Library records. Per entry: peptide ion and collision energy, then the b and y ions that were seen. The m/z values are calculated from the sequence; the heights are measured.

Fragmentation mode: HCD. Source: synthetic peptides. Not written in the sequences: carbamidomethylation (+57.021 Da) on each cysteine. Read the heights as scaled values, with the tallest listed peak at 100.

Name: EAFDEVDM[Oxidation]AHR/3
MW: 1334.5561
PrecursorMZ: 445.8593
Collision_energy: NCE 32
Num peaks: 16
156.5926 2 y2(2+)
175.1190 64 y1
201.0870 15 b2
265.6288 18 y4(2+)
312.1779 43 y2
323.1423 37 y5(2+)
372.6765 50 y6(2+)
383.2150 55 y3
437.1978 18 y7(2+)
494.7113 50 y8(2+)
530.2504 33 y4
568.2455 10 y9(2+)
645.2773 100 y5
744.3458 40 y6
873.3883 11 y7
988.4153 9 y8

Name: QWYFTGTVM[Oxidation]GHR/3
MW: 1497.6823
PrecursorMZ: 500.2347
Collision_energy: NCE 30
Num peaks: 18
175.1190 34 y1
258.6210 25 y4(2+)
308.1552 33 y5(2+)
312.1779 5 y2
315.1452 5 b2
358.6790 15 y6(2+)
369.1993 92 y3
387.1898 32 y7(2+)
437.7136 96 y8(2+)
478.2085 6 b3
511.2478 58 y9(2+)
516.2347 100 y4
592.7795 36 y10(2+)
615.3032 47 y5
716.3508 17 y6
773.3723 46 y7
874.4200 50 y8
1021.4884 4 y9

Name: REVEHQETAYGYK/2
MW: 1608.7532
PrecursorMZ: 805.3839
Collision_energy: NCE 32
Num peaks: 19
147.1128 25 y1
310.1761 17 y2
367.1976 50 y3
454.7147 12 b7(2+)
505.2385 30 b8(2+)
514.2620 17 b4
530.2609 47 y4
540.7571 59 b9(2+)
622.2888 16 b10(2+)
650.7994 100 b11(2+)
702.3457 25 y6
732.3311 10 b12(2+)
779.3795 10 b6
831.3883 10 y7
908.4221 10 b7
1080.5068 32 b9
1096.5059 11 y9
1243.5702 32 b10
1300.5917 32 b11

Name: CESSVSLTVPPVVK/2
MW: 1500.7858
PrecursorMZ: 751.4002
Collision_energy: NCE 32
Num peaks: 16
147.1128 3 y1
246.1812 5 y2
290.0805 24 b2
345.2496 1 y3
377.1125 12 b3
442.3024 6 y4
464.1446 2 b4
539.3552 100 y5
563.2130 2 b5
638.4236 6 y6
739.4713 10 y7
852.5553 6 y8
939.5873 21 y9
1038.6558 4 y10
1125.6877 3 y11
1212.7198 6 y12

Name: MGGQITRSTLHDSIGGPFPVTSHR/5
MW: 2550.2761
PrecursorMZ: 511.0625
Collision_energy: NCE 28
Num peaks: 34
175.1190 9 y1
189.0692 4 b2
250.6324 5 y4(2+)
312.1779 4 y2
348.6930 79 y6(2+)
399.2099 16 y3
416.2107 1 b8(2+)
433.2154 4 b12(3+)
457.2335 2 y13(3+)
462.2261 11 b13(3+)
470.7536 2 y8(2+)
499.2643 3 y9(2+)
499.9208 2 b14(3+)
500.2576 100 y4
518.9280 12 b15(3+)
523.2766 2 b10(2+)
527.7751 6 y10(2+)
537.9351 52 b16(3+)
570.2860 6 b17(3+)
584.3171 6 y11(2+)
591.8060 6 b11(2+)
599.3260 41 y5
603.3077 6 y17(3+)
619.3088 4 b18(3+)
627.8331 10 y12(2+)
649.3195 5 b12(2+)
655.3414 3 y18(3+)
685.3466 4 y13(2+)
692.8355 8 b13(2+)
696.3787 79 y6
749.3776 3 b14(2+)
777.8883 5 b15(2+)
806.3990 99 b16(2+)
843.4471 5 y7

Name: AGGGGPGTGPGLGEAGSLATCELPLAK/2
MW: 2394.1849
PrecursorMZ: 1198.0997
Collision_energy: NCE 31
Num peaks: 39
147.1128 4 y1
218.1499 15 y2
300.1302 5 b5
331.2340 3 y3
397.1830 3 b6
428.2867 100 y4
454.2045 5 b7
541.3708 15 y5
555.2521 12 b8
612.2736 9 b9
670.4134 4 y6
709.3264 2 b10
766.3478 5 b11
830.4440 10 y7
879.4319 10 b12
892.4666 8 y18(2+)
920.9773 5 y19(2+)
931.4918 14 y8
936.4534 2 b13
971.5012 1 y20(2+)
1002.5289 14 y9
1048.5382 21 y22(2+)
1065.4960 3 b14
1077.0490 5 y23(2+)
1115.6129 4 y10
1136.5331 4 b15
1202.6449 5 y11
1259.6664 16 y12
1280.5865 1 b17
1330.7035 14 y13
1393.6707 2 b18
1459.7461 6 y14
1464.7078 2 b19
1516.7676 23 y15
1629.8517 3 y16
1686.8730 3 y17
1783.9259 10 y18
1840.9473 8 y19
1941.9950 1 y20

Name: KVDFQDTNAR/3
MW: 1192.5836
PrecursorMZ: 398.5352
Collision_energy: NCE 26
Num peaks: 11
175.1190 21 y1
228.1707 11 b2
231.1270 6 y4(2+)
246.1561 31 y2
343.1976 33 b3
360.1990 70 y3
461.2467 63 y4
490.2660 39 b4
576.2736 100 y5
618.3246 9 b5
733.3515 18 b6

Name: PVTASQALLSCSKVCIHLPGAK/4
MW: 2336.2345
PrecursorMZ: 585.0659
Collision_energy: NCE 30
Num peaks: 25
147.1128 14 y1
197.1284 9 b2
298.1761 5 b3
332.1883 2 y9(3+)
369.2133 2 b4
372.2242 13 y4
485.3082 4 y5
486.2515 6 y13(3+)
523.9462 7 y14(3+)
584.3038 5 b6
585.3199 100 y16(3+)
605.3423 4 y11(2+)
618.3185 13 b17(3+)
655.3409 14 b7
685.3576 10 y12(2+)
688.3641 3 b19(3+)
707.3712 4 b20(3+)
714.3784 8 y20(3+)
728.8736 27 y13(2+)
747.4012 7 y21(3+)
768.4250 4 b8
785.4156 20 y14(2+)
841.9576 9 y15(2+)
877.4762 7 y16(2+)
985.0215 4 y18(2+)

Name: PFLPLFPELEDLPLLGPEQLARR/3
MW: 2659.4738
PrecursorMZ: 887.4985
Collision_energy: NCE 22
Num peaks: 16
245.1284 54 b2
358.2125 80 b3
455.2653 3 b4
568.3494 9 b5
625.3724 4 y11(2+)
643.3998 2 y5
681.9144 7 y12(2+)
715.4178 25 b6
739.4279 2 y13(2+)
803.9492 3 y14(2+)
860.4912 14 y15(2+)
973.5389 46 y17(2+)
1047.0731 12 y18(2+)
1103.6151 5 y19(2+)
1152.1415 100 y20(2+)
1208.6836 14 y21(2+)

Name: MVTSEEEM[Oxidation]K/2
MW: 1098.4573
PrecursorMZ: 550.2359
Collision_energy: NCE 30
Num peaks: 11
147.1128 16 y1
231.1162 40 b2
294.1482 11 y2
332.1638 6 b3
423.1908 6 y3
435.1815 3 y7(2+)
552.2334 7 y4
681.2760 10 y5
768.3080 23 y6
869.3557 100 y7
968.4241 13 y8

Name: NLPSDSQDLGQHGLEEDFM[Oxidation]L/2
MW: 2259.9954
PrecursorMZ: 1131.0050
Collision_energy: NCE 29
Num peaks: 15
228.1343 33 b2
279.1373 71 y2
325.1870 16 b3
426.2057 30 y3
541.2327 10 y4
969.4234 8 y8
970.4476 8 b9
1017.4415 100 y18(2+)
1065.4576 30 b19(2+)
1106.4823 21 y9
1291.5624 22 y11
1349.6080 6 b13
1404.6464 12 y12
1519.6733 11 y13
1591.7347 8 b15

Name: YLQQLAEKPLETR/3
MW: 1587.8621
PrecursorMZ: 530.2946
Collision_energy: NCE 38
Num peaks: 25
175.1190 9 y1
276.1666 32 y2
277.1547 8 b2
308.1767 9 y5(2+)
372.2242 7 y6(2+)
405.2092 11 y3
405.2133 11 b3
436.7455 1 y7(2+)
472.2640 6 y8(2+)
518.2933 9 y4
528.8060 8 y9(2+)
533.2719 1 b4
592.8353 3 y10(2+)
592.8373 3 b10(2+)
615.3461 100 y5
646.3559 1 b5
656.8646 4 y11(2+)
657.3586 2 b11(2+)
713.4066 4 y12(2+)
743.4410 26 y6
872.4836 19 y7
943.5208 32 y8
1056.6047 18 y9
1184.6633 5 y10
1184.6674 5 b10

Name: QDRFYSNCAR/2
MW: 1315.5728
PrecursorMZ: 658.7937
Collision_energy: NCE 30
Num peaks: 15
175.1190 34 y1
244.0928 6 b2
246.1561 3 y2
400.1939 4 b3
406.1867 5 y3
520.2296 12 y4
537.2509 100 y8(2+)
594.7643 4 y9(2+)
607.2617 39 y5
710.3256 5 b5
770.3250 32 y6
911.4006 13 b7
917.3934 34 y7
1071.4313 6 b8
1142.4684 10 b9

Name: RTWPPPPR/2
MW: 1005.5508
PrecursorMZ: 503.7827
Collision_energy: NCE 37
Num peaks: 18
175.1190 50 y1
233.6423 5 y4(2+)
258.1561 12 b2
271.1477 100 b4(2+)
272.1717 9 y2
282.1686 19 y5(2+)
319.6741 18 b5(2+)
368.2005 3 b6(2+)
369.2245 13 y3
444.2354 36 b3
466.2773 33 y4
541.2881 9 b4
563.3300 80 y5
638.3409 14 b5
735.3937 5 b6
749.4093 26 y6
832.4464 15 b7
850.4570 40 y7